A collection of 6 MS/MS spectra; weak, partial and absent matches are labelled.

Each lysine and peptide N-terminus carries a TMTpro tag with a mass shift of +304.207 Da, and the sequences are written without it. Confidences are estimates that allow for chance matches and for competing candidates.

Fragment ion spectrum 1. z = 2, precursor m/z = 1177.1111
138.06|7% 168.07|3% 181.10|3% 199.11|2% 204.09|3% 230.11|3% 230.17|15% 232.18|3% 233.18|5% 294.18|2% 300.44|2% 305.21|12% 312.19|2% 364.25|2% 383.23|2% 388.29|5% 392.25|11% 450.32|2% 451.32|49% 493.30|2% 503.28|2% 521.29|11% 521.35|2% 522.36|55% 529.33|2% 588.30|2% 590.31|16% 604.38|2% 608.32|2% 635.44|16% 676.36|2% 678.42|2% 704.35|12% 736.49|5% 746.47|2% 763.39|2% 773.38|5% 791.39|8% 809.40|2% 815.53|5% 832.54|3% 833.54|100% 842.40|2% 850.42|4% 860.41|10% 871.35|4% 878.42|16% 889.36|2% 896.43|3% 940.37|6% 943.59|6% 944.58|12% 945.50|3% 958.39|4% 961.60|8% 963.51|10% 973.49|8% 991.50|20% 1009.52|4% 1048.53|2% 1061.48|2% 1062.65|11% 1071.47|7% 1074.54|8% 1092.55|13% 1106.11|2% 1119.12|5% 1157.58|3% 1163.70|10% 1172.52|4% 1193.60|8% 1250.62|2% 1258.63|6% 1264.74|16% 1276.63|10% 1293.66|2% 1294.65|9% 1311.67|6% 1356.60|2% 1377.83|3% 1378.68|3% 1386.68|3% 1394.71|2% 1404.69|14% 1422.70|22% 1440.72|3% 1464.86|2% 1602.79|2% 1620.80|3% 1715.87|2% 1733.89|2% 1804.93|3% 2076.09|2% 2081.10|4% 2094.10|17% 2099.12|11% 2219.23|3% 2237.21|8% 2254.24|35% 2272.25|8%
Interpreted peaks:
* 181.10 = int. PT-H2O
* 199.11 = int. PT
* 230.11 = int. TQ
* 294.18 = int. PTI-H2O
* 305.21 = whole tag
* 312.19 = int. PTI
* 364.25 = a1
* 383.23 = int. PTIA
* 392.25 = b1
* 451.32 = y1
* 493.30 = a2
* 503.28 = b2-H2O
* 521.29 = b2
* 522.36 = y2
* 590.31 = b3-H3PO4
* 635.44 = y3
* 704.35 = b4-H3PO4
* 736.49 = y4
* 791.39 = b5-H3PO4
* 815.53 = y5-H2O
* 833.54 = y5
* 871.35 = b5-H2O
* 878.42 = b6-H3PO4
* 889.36 = b5
* 943.59 = y6-H2O
* 944.58 = y6-NH3
* 958.39 = b6-H2O
* 961.60 = y6
* 991.50 = b7-H3PO4
* 1062.65 = y7
* 1071.47 = b7-H2O
* 1092.55 = b8-H3PO4
* 1163.70 = y8
* 1172.52 = b8-H2O
* 1193.60 = b9-H3PO4
* 1264.74 = y9
* 1294.65 = b10-H3PO4
* 1377.83 = y10
* 1422.70 = b11-H3PO4
* 1464.86 = y11
* 1620.80 = b13-H3PO4
* 1733.89 = b14-H3PO4
* 1804.93 = b15-H3PO4
Rank 1: SES[Phospho]NSSITTTQPTIAK
Est. probability: 0.80
Could also be: SESNS[Phospho]SITTTQPTIAK (confidence 0.15)
Protein: Dystonin (DST, Q03001)
Location: 7362-7377

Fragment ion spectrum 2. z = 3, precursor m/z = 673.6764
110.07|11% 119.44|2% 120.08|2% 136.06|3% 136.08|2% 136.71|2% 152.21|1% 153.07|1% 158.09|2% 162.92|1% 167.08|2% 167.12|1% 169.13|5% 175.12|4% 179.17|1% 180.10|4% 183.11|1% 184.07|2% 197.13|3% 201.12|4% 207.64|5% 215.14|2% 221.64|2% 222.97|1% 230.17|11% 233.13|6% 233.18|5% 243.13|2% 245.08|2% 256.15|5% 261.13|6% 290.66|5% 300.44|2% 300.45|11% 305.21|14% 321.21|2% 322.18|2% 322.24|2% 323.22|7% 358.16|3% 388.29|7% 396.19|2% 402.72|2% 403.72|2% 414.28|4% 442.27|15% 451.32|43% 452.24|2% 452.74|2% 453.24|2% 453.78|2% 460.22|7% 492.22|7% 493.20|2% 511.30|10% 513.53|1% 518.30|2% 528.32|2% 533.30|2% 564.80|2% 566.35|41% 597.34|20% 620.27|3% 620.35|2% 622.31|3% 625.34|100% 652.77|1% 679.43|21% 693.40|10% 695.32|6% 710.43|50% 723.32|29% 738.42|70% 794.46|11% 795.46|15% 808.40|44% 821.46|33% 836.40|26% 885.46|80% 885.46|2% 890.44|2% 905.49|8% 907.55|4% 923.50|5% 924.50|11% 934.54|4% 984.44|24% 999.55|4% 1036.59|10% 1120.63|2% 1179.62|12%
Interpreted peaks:
* 110.07 = imm. H
* 215.14 = int. LE-CO
* 221.64 = b1++
* 233.13 = int. LM[Oxidation]-CO
* 243.13 = int. LE
* 245.08 = int. ED
* 256.15 = b2-H3PO4++
* 261.13 = int. LM[Oxidation]
* 305.21 = whole tag
* 358.16 = int. LED
* 414.28 = a1
* 442.27 = b1
* 451.32 = y1
* 492.22 = b5++
* 511.30 = b2-H3PO4
* 566.35 = y2
* 625.34 = b3-H3PO4
* 679.43 = y3
* 695.32 = a3
* 723.32 = b3
* 738.42 = b4-H3PO4
* 794.46 = y4
* 808.40 = a4
* 836.40 = b4
* 885.46 = b5-H3PO4
* 905.49 = y5-H2O
* 923.50 = y5
* 1036.59 = y6
Rank 1: HS[Phospho]NLM[Oxidation]LEDLDK
Est. probability: 0.99
Precursor error: +1.6 ppm
Matched intensity: 63%
Protein: Protein 4.1 (EPB41, P11171)
Location: 663-673

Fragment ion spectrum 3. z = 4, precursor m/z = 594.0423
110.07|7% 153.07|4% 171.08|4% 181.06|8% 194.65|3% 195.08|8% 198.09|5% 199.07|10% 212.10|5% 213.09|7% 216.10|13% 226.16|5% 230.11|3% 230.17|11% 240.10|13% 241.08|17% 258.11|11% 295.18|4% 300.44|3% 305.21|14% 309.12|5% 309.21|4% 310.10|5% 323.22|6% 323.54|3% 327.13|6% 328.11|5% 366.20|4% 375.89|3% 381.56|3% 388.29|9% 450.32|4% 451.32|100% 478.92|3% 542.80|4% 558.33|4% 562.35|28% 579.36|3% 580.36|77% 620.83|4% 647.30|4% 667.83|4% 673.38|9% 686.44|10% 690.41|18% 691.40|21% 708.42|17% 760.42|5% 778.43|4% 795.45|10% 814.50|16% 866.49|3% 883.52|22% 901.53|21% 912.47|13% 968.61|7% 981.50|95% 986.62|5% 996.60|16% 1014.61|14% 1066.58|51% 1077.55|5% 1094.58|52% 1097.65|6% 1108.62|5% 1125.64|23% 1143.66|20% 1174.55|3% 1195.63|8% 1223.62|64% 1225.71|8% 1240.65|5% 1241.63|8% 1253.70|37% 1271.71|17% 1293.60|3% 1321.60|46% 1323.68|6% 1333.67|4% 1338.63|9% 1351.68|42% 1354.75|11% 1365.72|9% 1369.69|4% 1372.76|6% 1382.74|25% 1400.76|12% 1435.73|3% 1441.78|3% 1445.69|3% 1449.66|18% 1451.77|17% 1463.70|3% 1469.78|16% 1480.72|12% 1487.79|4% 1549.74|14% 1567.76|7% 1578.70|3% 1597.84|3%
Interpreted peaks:
* 198.09 = int. SQ-H2O
* 216.10 = int. SQ
* 226.16 = y1++
* 230.11 = int. EQ-CO
* 240.10 = int. EQ-H2O
* 258.11 = int. EQ
* 305.21 = whole tag
* 309.21 = b2++
* 451.32 = y1
* 562.35 = y2-H2O
* 580.36 = y2
* 686.44 = b3-H3PO4
* 690.41 = y3-H2O
* 691.40 = y3-NH3
* 708.42 = y3
* 778.43 = y4-NH3
* 795.45 = y4
* 814.50 = b4-H3PO4
* 912.47 = b4
* 981.50 = b5-H3PO4
* 1094.58 = b6-H3PO4
* 1174.55 = b6-H2O
* 1223.62 = b7-H3PO4
* 1293.60 = a7
* 1321.60 = b7
* 1351.68 = b8-H3PO4
* 1449.66 = b8
* 1480.72 = b9-H3PO4
* 1567.76 = b10-H3PO4
* 1578.70 = b9
Rank 1: RRS[Phospho]QS[Phospho]IEQESQEK
Est. probability: 0.95
Precursor error: +0.7 ppm
Matched intensity: 54%
Protein: Pre-mRNA-splicing factor 38B (PRPF38B, Q5VTL8)
Location: 525-537

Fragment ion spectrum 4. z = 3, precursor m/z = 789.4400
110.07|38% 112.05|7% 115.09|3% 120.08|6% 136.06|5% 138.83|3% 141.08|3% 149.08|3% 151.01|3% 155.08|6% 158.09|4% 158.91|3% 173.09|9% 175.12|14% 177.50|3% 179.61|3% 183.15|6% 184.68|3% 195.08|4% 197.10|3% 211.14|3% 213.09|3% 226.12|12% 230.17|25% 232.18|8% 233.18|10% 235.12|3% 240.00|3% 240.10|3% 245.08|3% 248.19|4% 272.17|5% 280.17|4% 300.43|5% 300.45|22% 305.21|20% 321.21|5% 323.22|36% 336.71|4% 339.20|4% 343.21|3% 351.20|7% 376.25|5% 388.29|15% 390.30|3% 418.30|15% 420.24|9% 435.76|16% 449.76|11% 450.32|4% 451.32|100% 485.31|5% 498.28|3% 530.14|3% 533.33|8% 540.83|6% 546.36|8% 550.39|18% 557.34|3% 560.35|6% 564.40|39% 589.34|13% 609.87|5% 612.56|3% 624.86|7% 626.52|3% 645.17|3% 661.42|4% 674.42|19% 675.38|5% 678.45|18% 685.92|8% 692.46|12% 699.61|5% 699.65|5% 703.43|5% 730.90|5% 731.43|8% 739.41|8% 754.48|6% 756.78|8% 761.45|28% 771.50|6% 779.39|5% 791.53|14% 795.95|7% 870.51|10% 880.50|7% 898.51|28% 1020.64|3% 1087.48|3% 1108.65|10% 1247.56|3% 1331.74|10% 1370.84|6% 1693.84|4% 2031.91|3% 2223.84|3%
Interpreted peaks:
* 110.07 = imm. H
* 155.08 = int. AT-H2O
* 173.09 = int. AT
* 183.15 = int. PL-CO
* 211.14 = int. PL
* 235.12 = int. HP
* 305.21 = whole tag
* 390.30 = a1
* 418.30 = b1
* 449.76 = b5++
* 451.32 = y1
* 498.28 = b6++
* 546.36 = b2
* 550.39 = y2
* 589.34 = b8-H3PO4++
* 624.86 = b9-H3PO4++
* 661.42 = y3-NH3
* 674.42 = b3
* 675.38 = b10-H3PO4++
* 678.45 = y3
* 685.92 = y10-H3PO4++
* 739.41 = b11-H3PO4++
* 756.78 = p-H3PO4+++
* 761.45 = b4
* 779.39 = b11-H2O++
* 791.53 = y4
* 795.95 = b12-H3PO4++
* 870.51 = a5
* 880.50 = b5-H2O
* 898.51 = b5
* 1020.64 = y6
* 1108.65 = b7
* 1370.84 = y10-H3PO4
Rank 1: LQQSHPLS[Phospho]ATQIQVK
Est. probability: 0.99
Precursor error: -1.4 ppm
Matched intensity: 50%
Protein: Spectrin alpha chain, non-erythrocytic 1 (SPTAN1, Q13813)
Location: 321-335

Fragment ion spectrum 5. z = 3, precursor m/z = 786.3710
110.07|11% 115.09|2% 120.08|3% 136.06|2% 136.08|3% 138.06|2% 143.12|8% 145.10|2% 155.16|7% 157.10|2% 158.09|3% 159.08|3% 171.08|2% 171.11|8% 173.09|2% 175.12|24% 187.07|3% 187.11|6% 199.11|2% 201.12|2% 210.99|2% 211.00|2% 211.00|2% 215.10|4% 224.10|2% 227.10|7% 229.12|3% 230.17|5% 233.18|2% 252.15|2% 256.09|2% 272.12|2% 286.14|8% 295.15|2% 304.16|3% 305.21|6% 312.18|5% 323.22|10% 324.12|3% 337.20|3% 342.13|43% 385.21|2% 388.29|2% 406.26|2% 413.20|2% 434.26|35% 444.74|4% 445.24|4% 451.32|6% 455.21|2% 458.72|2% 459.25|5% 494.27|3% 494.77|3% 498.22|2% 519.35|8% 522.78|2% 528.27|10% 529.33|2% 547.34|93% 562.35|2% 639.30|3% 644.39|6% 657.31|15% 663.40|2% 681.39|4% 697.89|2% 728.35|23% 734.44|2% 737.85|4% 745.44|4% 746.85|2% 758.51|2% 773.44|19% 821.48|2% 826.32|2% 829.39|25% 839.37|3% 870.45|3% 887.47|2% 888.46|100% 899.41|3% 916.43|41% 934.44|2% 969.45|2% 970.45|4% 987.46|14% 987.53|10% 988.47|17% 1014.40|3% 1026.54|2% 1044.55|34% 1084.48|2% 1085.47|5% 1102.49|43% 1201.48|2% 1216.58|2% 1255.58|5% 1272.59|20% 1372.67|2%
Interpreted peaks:
* 110.07 = imm. H
* 120.08 = imm. F
* 143.12 = int. GL-CO
* 145.10 = int. TA-CO
* 157.10 = int. VG
* 158.09 = y1-NH3
* 159.08 = int. AS
* 171.11 = int. GL
* 173.09 = int. TA
* 175.12 = y1
* 187.07 = int. DA
* 187.11 = int. DV-CO
* 199.11 = int. PE-CO
* 201.12 = int. LD-CO
* 215.10 = int. DV
* 227.10 = int. PE
* 229.12 = int. LD
* 272.12 = int. DVG
* 286.14 = int. GLD
* 295.15 = y2-NH3
* 305.21 = whole tag
* 312.18 = y2
* 324.12 = int. PED-H2O
* 342.13 = int. PED
* 385.21 = int. DVGL
* 406.26 = a1
* 434.26 = b1
* 455.21 = int. LPED
* 458.72 = y8-H3PO4++
* 459.25 = y3
* 498.22 = int. PEDVG
* 519.35 = a2
* 528.27 = y4-H3PO4
* 529.33 = b2-H2O
* 547.34 = b2
* 644.39 = b3
* 657.31 = y5-H3PO4
* 728.35 = y6-H3PO4
* 745.44 = a4
* 773.44 = b4
* 826.32 = y6
* 829.39 = y7-H3PO4
* 870.45 = b5-H2O
* 888.46 = b5
* 916.43 = y8-H3PO4
* 987.46 = y9-H3PO4
* 987.53 = b6
* 988.47 = y9-H3PO4 isotope
* 1014.40 = y8
* 1026.54 = b7-H2O
* 1044.55 = b7
* 1102.49 = y10-H3PO4
* 1272.59 = y12-H3PO4
Rank 1: ELPEDVGLDASTAES[Phospho]FHR
Est. probability: 0.99
Precursor error: +0.1 ppm
Matched intensity: 84%
Protein: Spectrin beta chain, erythrocytic (SPTB, P11277)
Location: 1819-1836

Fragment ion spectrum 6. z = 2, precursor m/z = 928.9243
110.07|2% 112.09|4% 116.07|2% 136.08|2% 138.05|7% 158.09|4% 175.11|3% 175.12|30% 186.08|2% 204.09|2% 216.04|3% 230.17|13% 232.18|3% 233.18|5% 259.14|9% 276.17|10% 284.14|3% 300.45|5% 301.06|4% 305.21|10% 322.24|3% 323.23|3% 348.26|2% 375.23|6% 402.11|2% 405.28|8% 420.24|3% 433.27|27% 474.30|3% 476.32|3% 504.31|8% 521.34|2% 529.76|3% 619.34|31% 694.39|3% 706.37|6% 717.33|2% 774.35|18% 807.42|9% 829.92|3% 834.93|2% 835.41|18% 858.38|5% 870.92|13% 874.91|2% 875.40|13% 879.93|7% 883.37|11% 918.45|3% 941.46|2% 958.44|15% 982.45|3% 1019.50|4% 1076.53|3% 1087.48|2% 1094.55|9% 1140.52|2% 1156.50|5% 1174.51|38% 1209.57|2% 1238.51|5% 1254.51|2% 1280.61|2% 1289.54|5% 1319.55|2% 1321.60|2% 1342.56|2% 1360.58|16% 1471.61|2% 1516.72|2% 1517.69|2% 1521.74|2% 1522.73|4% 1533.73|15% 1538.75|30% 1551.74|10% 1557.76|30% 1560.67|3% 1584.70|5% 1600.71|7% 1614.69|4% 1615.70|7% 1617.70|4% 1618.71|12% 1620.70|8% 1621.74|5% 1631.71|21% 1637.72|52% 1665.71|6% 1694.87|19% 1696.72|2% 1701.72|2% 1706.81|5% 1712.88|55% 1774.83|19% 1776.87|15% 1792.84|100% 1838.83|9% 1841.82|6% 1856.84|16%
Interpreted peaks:
* 112.09 = imm. R-NH3
* 136.08 = imm. Y
* 158.09 = y1-NH3
* 175.12 = y1
* 216.04 = imm. Y(ph)
* 259.14 = y2-NH3
* 276.17 = y2
* 305.21 = whole tag
* 375.23 = y3
* 402.11 = int. TGY[Phospho]
* 405.28 = a1
* 433.27 = b1
* 474.30 = y4
* 476.32 = a2
* 504.31 = b2
* 619.34 = b3
* 706.37 = b4
* 717.33 = y5
* 774.35 = y6
* 807.42 = a5
* 835.41 = b5
* 858.38 = y7-NH3
* 875.40 = y7
* 879.93 = p-H3PO4++
* 918.45 = b6-CH4SO
* 958.44 = y8-CH4SO
* 982.45 = b6
* 1019.50 = b7-CH4SO
* 1087.48 = y9-CH4SO
* 1140.52 = b8
* 1174.51 = y10-CH4SO
* 1238.51 = y10
* 1289.54 = y11-CH4SO
* 1319.55 = b9-CH4SO
* 1360.58 = y12-CH4SO
* 1517.69 = b11-CH4SO
* 1665.71 = b12-NH3
* 1856.84 = p
Rank 1: QADSEM[Oxidation]TGY[Phospho]VVTR
Est. probability: 0.99
Precursor error: -0.4 ppm
Matched intensity: 38%
Protein: Mitogen-activated protein kinase 12 (MAPK12, P53778)
Location: 177-189

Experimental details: The sample was taken from Homo sapiens. The study looks for molecular signatures of myocardial recovery after left ventricular assist device (LVAD) support in heart failure. Paired pre- and post-LVAD left ventricular samples from responders and non-responders, plus non-failing control hearts, were profiled by TMTpro quantitative proteomics and phosphoproteomics. SP3 digestion with Lys-C/trypsin, serial TiO2 then Fe-NTA phosphopeptide enrichment, TMTpro labelling, high-pH reversed-phase fractionation into 12 fractions, nanoLC C18 on Q Exactive HF-X, MS2 by HCD. Digestion enzyme: trypsin. Data were collected on Q Exactive HF-X. These are deconvoluted peaks, so an ion of higher charge, the precursor included, can appear at its 1+ m/z.